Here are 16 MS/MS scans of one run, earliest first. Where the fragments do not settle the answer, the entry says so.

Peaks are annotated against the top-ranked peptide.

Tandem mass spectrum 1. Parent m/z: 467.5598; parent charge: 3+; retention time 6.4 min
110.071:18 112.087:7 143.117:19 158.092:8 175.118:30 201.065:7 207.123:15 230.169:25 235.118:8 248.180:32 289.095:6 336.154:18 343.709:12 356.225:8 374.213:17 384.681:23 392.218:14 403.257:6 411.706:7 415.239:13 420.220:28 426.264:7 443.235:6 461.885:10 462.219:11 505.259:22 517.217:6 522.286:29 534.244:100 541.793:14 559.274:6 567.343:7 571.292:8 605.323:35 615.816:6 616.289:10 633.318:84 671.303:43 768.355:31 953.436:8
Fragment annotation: 175.118 -> y1 +R, 374.213 -> y3 +QA, 534.244 -> y4 +C[Carbamidomethyl], 671.303 -> y5 +H, 336.154 -> y5^2, 768.355 -> y6 +P, 384.681 -> y6^2, 953.436 -> y8 +GQ, 505.259 -> b2 +[TMT6plex]-W[Dioxidation]G, 633.318 -> b3 +Q, 158.092 -> y1-NH3, 517.217 -> y4-NH3, 616.289 -> b3-NH3, 605.323 -> a3, 461.885 -> precursor-NH3^3, 207.123 -> int(PH-CO), 235.118 -> int(PH), 289.095 -> int(C[Carbamidomethyl]Q), 110.071 -> immonium H, 112.087 -> immonium R-NH3, 230.169 -> intact tag, 462.219 -> precursor-NH3^3 isotope
Top candidate: [TMT6plex]-W[Dioxidation]GQPHC[Carbamidomethyl]QAR (90%)

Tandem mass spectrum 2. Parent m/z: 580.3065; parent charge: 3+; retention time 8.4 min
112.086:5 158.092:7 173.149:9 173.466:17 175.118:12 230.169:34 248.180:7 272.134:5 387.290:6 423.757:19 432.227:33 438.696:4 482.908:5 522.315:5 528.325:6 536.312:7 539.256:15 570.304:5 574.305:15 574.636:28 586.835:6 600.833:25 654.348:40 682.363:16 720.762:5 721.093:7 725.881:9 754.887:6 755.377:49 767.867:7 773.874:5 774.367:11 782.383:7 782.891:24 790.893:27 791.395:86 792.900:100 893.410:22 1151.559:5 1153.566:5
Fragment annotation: 175.118 -> y1 +R, 539.256 -> y5, 893.410 -> y8 +PQE, 423.757 -> b3^2 +[TMT6plex]-SD[Carbamidomethyl]K[TMT6plex], 536.312 -> b5^2 +PQ, 600.833 -> b6^2 +E, 682.363 -> b7^2 +Y, 725.881 -> b8^2 +S, 158.092 -> y1-NH3, 272.134 -> y3-NH3, 438.696 -> y8-NH3^2, 574.305 -> precursor-H2O^3, 574.636 -> precursor-NH3^3, 112.086 -> immonium R-NH3, 230.169 -> intact tag
Top candidate: [TMT6plex]-SD[Carbamidomethyl]K[TMT6plex]PQEYSGGR (70%)

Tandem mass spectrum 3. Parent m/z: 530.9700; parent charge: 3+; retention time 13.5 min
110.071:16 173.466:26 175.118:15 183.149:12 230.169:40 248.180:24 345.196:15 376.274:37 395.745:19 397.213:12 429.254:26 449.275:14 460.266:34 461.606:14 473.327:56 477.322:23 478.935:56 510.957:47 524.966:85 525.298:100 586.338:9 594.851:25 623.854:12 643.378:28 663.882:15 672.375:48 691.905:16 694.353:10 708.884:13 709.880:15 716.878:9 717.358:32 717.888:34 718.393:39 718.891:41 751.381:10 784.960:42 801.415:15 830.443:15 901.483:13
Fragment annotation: none
Top candidate: none found

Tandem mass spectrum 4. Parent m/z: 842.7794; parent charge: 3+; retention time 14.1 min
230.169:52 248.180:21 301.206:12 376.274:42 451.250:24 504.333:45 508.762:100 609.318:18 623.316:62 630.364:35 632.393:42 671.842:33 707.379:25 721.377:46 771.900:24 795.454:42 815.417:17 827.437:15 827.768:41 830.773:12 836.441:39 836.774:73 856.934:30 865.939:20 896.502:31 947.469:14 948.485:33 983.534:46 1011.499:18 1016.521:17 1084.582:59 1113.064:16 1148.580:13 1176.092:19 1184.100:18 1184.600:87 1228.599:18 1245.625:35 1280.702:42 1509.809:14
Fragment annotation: 376.274 -> y1 +K[TMT6plex], 504.333 -> y2 +Q, 632.393 -> y3 +Q, 795.454 -> y4 +Y, 896.502 -> y5 +T, 983.534 -> y6 +S, 1084.582 -> y7 +T, 1280.702 -> y9 +PV, 1509.809 -> y11 +TQ, 948.485 -> y14^2 +RDD, 1113.064 -> y17^2 +TID, 301.206 -> b1 +[TMT6plex]-A, 630.364 -> b4 +TID, 451.250 -> b6^2 +RD, 1016.521 -> b7 +D, 508.762 -> b7^2, 1245.625 -> b9 +TQ, 623.316 -> b9^2, 671.842 -> b10^2 +P, 721.377 -> b11^2 +V, 771.900 -> b12^2 +T, 815.417 -> b13^2 +S, 865.939 -> b14^2 +T, 947.469 -> b15^2 +Y, 1011.499 -> b16^2 +Q, 1228.599 -> b9-NH3, 856.934 -> b14-H2O^2, 836.441 -> precursor-H2O^3, 836.774 -> precursor-NH3^3, 230.169 -> intact tag
Top candidate: [TMT6plex]-ATIDRDDTQPVTSTYQQK[TMT6plex] isolated at M+1 (99%)

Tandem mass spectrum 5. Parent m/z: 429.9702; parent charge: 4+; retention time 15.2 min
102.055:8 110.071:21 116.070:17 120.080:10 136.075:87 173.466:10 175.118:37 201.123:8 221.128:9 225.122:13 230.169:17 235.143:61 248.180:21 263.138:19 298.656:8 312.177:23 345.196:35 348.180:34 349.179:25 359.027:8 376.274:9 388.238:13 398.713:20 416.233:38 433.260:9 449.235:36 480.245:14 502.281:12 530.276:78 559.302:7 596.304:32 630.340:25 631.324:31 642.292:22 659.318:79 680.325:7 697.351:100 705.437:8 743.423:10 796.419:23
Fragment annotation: 175.118 -> y1 +R, 312.177 -> y2 +H, 449.235 -> y3 +H, 225.122 -> y3^2, 596.304 -> y4 +F, 298.656 -> y4^2, 697.351 -> y5 +T, 349.179 -> y5^2, 796.419 -> y6 +V, 398.713 -> y6^2, 480.245 -> y7^2 +Y, 345.196 -> b1 +[TMT6plex]-N[Deamidated], 416.233 -> b2 +A, 530.276 -> b3 +N, 659.318 -> b4 +E, 680.325 -> y5-NH3, 642.292 -> b4-NH3, 388.238 -> a2, 502.281 -> a3, 631.324 -> a4, 201.123 -> int(VT), 235.143 -> int(VY-CO), 263.138 -> int(VY), 102.055 -> immonium E, 110.071 -> immonium H, 120.080 -> immonium F, 136.075 -> immonium Y, 230.169 -> intact tag
Top candidate: [TMT6plex]-N[Deamidated]ANEVYVTFHHR (99%)

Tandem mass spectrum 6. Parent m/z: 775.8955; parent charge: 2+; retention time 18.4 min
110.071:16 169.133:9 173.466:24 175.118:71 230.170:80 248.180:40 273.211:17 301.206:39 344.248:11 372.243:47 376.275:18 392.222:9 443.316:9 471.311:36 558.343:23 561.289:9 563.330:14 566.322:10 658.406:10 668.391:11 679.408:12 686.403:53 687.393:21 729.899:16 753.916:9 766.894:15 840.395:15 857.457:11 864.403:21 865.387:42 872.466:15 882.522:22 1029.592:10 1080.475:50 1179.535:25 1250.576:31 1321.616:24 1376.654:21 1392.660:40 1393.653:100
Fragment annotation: none
Top candidate: not identified

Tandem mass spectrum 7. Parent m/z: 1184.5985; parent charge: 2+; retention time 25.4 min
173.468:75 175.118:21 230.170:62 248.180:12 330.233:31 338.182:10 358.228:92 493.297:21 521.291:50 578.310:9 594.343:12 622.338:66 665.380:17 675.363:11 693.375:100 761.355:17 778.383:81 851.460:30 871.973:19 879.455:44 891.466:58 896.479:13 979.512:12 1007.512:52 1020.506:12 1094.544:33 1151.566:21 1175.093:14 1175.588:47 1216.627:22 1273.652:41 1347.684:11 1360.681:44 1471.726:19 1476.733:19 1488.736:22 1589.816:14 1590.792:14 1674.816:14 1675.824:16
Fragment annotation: 175.118 -> y1 +R, 338.182 -> y2 +Y, 778.383 -> y6, 891.466 -> y7 +L, 1020.506 -> y8 +E, 1216.627 -> y10 +PV, 1273.652 -> y11 +G, 1360.681 -> y12 +S, 1488.736 -> y13 +Q, 1674.816 -> y14 +W, 358.228 -> b1 +[TMT6plex]-Q, 521.291 -> b2 +Y, 622.338 -> b3 +T, 693.375 -> b4 +A, 879.455 -> b5 +W, 1007.512 -> b6 +Q, 1094.544 -> b7 +S, 1151.566 -> b8 +G, 1347.684 -> b10 +PV, 1476.733 -> b11 +E, 1589.816 -> b12 +L, 761.355 -> y6-NH3, 1471.726 -> y13-NH3, 675.363 -> b4-H2O, 330.233 -> a1, 493.297 -> a2, 594.343 -> a3, 665.380 -> a4, 851.460 -> a5, 979.512 -> a6, 1175.093 -> precursor-H2O^2, 1175.588 -> precursor-NH3^2, 230.170 -> intact tag, 1675.824 -> y14 isotope
Top candidate: [TMT6plex]-QYTAWQSGPVELPTQNYR isolated at M+1 (99%)

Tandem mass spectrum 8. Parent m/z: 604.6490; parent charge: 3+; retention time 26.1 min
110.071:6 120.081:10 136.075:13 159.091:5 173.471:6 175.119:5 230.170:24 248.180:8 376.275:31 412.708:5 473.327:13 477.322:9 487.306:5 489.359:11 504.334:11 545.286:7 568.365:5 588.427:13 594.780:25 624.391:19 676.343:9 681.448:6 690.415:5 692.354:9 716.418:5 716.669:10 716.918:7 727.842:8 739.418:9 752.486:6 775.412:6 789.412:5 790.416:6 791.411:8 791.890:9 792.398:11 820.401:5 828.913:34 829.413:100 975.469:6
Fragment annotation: 376.275 -> y1 +K[TMT6plex], 477.322 -> y2 +T, 624.391 -> y3 +F, 487.306 -> b3 +[TMT6plex]-SLG, 789.412 -> b6 +AC[Carbamidomethyl]A, 120.081 -> immonium F, 136.075 -> immonium Y, 230.170 -> intact tag
Top candidate: [TMT6plex]-SLGAC[Carbamidomethyl]AYVDFTK[TMT6plex] with a sodium ion in place of a proton (+21.982 Da) (unlocalised) (40%)

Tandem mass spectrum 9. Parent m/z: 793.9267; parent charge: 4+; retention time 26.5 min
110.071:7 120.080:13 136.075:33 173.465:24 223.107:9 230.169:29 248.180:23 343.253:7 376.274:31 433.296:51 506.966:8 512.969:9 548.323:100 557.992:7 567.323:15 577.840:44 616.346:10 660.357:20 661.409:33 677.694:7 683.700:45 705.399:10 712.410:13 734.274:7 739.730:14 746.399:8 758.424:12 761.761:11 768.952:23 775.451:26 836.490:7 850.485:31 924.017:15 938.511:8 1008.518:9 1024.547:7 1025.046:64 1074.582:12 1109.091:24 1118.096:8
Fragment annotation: 376.274 -> y1 +K[TMT6plex], 433.296 -> y2 +G, 548.323 -> y3 +N[Deamidated], 661.409 -> y4 +L, 775.451 -> y5 +N, 938.511 -> y6 +Y, 343.253 -> b1 +[TMT6plex]-L, 660.357 -> b4 +MAD, 577.840 -> b6^2 +HK[TMT6plex], 712.410 -> b9^2 +PAT, 768.952 -> b10^2 +L, 512.969 -> b10^3, 850.485 -> b11^2 +Y, 567.323 -> b11^3, 924.017 -> b12^2 +F, 616.346 -> b12^3, 1025.046 -> b14^2 +SD, 683.700 -> b14^3, 1074.582 -> b15^2 +V, 1118.096 -> b16^2 +S, 758.424 -> y5-NH3, 1008.518 -> y7-NH3, 1109.091 -> b16-H2O^2, 110.071 -> immonium H, 120.080 -> immonium F, 136.075 -> immonium Y, 230.169 -> intact tag
Top candidate: [TMT6plex]-LMADHK[TMT6plex]PATLYFSDVSYNLN[Deamidated]GK[TMT6plex] (99%)

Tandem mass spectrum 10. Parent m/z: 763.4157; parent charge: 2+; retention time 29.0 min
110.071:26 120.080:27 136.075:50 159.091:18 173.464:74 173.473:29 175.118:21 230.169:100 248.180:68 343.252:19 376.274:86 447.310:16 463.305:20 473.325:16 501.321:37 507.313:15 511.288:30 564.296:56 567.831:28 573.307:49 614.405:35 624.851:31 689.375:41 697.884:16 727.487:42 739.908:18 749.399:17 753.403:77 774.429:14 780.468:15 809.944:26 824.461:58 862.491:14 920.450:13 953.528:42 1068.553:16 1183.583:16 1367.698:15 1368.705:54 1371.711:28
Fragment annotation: 376.274 -> y1 +K[TMT6plex], 507.313 -> y2 +M, 953.528 -> y6, 1068.553 -> y7 +D, 1183.583 -> y8 +N[Deamidated], 343.252 -> b1 +[TMT6plex]-I, 573.307 -> b3 +N[Deamidated]D, 920.450 -> b6 +AFE, 120.080 -> immonium F, 230.169 -> intact tag
Top candidate: [TMT6plex]-IN[Deamidated]DAFEVMK[TMT6plex] (99%)

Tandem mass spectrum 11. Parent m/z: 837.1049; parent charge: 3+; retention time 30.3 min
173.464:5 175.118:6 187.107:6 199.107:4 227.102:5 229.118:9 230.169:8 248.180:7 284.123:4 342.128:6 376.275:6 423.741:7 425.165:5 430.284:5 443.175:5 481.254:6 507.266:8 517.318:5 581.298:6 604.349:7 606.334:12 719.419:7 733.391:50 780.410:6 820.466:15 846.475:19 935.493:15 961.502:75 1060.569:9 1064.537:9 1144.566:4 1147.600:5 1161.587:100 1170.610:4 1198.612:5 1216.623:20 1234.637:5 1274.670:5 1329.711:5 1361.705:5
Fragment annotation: 175.118 -> y1 +R, 507.266 -> y4 +FNA, 606.334 -> y5 +V, 719.419 -> y6 +I, 820.466 -> y7 +T, 935.493 -> y8 +D, 1064.537 -> y9 +E, 1161.587 -> y10 +P, 581.298 -> y10^2, 1274.670 -> y11 +L, 1361.705 -> y12 +S, 430.284 -> b2 +[TMT6plex]-TV, 517.318 -> b3 +S, 604.349 -> b4 +S, 733.391 -> b5 +E, 846.475 -> b6 +I, 961.502 -> b7 +D, 1060.569 -> b8 +V, 1147.600 -> b9 +S, 1234.637 -> b10 +S, 1144.566 -> y10-NH3, 1216.623 -> b10-H2O, 1329.711 -> b11-H2O, 187.107 -> int(VS), 199.107 -> int(PE-CO), 227.102 -> int(PE), 229.118 -> int(ID), 342.128 -> int(PED), 443.175 -> int(PEDT), 230.169 -> intact tag
Top candidate: [TMT6plex]-TVSSEIDVSSLPEDTIVFNAR isolated at M+1 (99%)

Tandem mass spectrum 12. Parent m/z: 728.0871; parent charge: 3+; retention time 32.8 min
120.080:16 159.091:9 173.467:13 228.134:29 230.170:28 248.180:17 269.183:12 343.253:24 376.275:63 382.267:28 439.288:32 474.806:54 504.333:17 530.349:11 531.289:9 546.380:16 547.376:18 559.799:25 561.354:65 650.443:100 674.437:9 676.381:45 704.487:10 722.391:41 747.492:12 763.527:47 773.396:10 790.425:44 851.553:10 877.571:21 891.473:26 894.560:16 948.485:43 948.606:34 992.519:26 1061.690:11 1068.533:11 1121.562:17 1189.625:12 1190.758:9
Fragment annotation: 376.275 -> y1 +K[TMT6plex], 504.333 -> y2 +Q, 561.354 -> y3 +G, 676.381 -> y4 +N[Deamidated], 790.425 -> y5 +N, 891.473 -> y6 +T, 992.519 -> y7 +T, 1121.562 -> y8 +E, 343.253 -> b1 +[TMT6plex]-L, 650.443 -> b4 +PPI, 763.527 -> b5 +L, 877.571 -> b6 +N, 948.606 -> b7 +A, 1061.690 -> b8 +L, 773.396 -> y5-NH3, 228.134 -> int(LN), 230.170 -> intact tag
Top candidate: [TMT6plex]-LPPILNALETTNN[Deamidated]GQK[TMT6plex] (99%)

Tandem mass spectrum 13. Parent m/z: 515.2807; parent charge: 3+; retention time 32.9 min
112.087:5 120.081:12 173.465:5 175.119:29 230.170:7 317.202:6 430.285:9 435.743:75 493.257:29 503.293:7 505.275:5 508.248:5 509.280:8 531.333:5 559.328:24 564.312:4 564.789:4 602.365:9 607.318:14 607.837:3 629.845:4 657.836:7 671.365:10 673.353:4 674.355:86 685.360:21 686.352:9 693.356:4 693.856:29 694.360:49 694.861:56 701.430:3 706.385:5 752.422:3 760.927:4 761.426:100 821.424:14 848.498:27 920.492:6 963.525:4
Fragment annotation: 175.119 -> y1 +R, 503.293 -> y4 +SLQ, 602.365 -> y5 +V, 701.430 -> y6 +V, 848.498 -> y7 +F, 493.257 -> y8^2 +D[Cation:Na], 317.202 -> b1 +[TMT6plex]-S, 430.285 -> b2 +L, 559.328 -> b3 +E, 531.333 -> a3, 509.280 -> precursor-H2O^3, 112.087 -> immonium R-NH3, 120.081 -> immonium F, 230.170 -> intact tag
Top candidate: [TMT6plex]-SLEDFVVSLQR with a sodium ion in place of a proton (+21.982 Da); the site is not settled (90%)

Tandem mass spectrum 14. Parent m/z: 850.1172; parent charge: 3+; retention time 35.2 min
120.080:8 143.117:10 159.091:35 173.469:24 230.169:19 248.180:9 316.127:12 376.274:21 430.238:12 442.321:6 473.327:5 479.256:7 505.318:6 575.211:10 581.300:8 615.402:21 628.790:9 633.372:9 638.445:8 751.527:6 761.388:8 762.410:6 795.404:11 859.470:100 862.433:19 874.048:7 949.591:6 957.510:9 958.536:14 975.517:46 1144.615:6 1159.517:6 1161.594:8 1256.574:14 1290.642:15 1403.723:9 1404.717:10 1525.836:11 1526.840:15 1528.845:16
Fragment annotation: 376.274 -> y1 +K[TMT6plex], 505.318 -> y2 +E, 633.372 -> y3 +Q, 762.410 -> y4 +E, 859.470 -> y5 +P, 430.238 -> y5^2, 958.536 -> y6 +V, 1144.615 -> y7 +W, 761.388 -> b5, 862.433 -> b6 +T, 975.517 -> b7 +I, 1161.594 -> b8 +W, 1290.642 -> b9 +E, 1403.723 -> b10 +L, 957.510 -> b7-H2O, 316.127 -> int(WE), 159.091 -> immonium W, 230.169 -> intact tag, 1404.717 -> b10 isotope
Top candidate: [TMT6plex]-SETVDTIWELWVPEQEK[TMT6plex] isolated at M+1 (99%)

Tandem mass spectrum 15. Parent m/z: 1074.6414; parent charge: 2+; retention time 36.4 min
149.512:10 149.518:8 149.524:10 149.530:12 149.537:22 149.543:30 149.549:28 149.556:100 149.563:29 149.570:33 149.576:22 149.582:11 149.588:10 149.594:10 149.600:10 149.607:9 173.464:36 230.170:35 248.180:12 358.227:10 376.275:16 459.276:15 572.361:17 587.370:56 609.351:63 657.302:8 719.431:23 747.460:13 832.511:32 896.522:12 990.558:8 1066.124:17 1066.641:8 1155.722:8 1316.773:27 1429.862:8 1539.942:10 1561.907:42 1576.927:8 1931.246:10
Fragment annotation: 376.275 -> y1 +K[TMT6plex], 587.370 -> y3 +PN, 1316.773 -> y10, 1429.862 -> y11 +L, 1576.927 -> y12 +F, 358.227 -> b1 +[TMT6plex]-Q, 459.276 -> b2 +T, 572.361 -> b3 +I, 719.431 -> b4 +F, 832.511 -> b5 +L, 1155.722 -> b8 +PLI, 1561.907 -> b12, 1066.124 -> precursor-NH3^2, 230.170 -> intact tag
Top candidate: [TMT6plex]-QTIFLPLIGLVDPNK[TMT6plex] with a sodium ion in place of a proton (+21.982 Da) (unlocalised) (90%)

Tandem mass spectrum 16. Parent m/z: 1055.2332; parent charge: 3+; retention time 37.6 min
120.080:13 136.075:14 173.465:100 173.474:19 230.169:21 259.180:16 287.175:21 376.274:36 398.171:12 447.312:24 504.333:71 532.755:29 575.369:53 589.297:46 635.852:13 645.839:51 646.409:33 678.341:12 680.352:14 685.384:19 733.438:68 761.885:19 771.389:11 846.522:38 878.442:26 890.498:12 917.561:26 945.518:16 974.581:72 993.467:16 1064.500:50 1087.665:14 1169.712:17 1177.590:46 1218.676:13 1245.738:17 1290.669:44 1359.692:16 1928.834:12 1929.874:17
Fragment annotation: 376.274 -> y1 +K[TMT6plex], 447.312 -> y2 +A, 504.333 -> y3 +G, 575.369 -> y4 +A, 646.409 -> y5 +A, 733.438 -> y6 +S, 846.522 -> y7 +I, 917.561 -> y8 +A, 974.581 -> y9 +G, 1087.665 -> y10 +L, 1245.738 -> y12 +GT, 878.442 -> b7, 993.467 -> b8 +N[Deamidated], 1064.500 -> b9 +A, 1177.590 -> b10 +L, 1290.669 -> b11 +I, 1359.692 -> b12-H2O, 398.171 -> int(SYF), 120.080 -> immonium F, 136.075 -> immonium Y, 230.169 -> intact tag
Top candidate: [TMT6plex]-TSGSSTQN[Deamidated]ALISYFMVGTLGAISAAGAK[TMT6plex] isolated at M+1 (90%)

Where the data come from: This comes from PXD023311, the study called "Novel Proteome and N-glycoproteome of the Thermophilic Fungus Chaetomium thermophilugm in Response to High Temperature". Sample organism: Thermochaetoides thermophila. Conditions of this sample: strain: CGMCC 3.17990; material: mycelium; medium: CCM medium; time: 3 days growth; temperature: 30, 50 and 55 °C mixed in one TMT set; fraction: 12. The digest was prepared with trypsin. Mass spectrometer Q Exactive Plus, fragmentation HCD.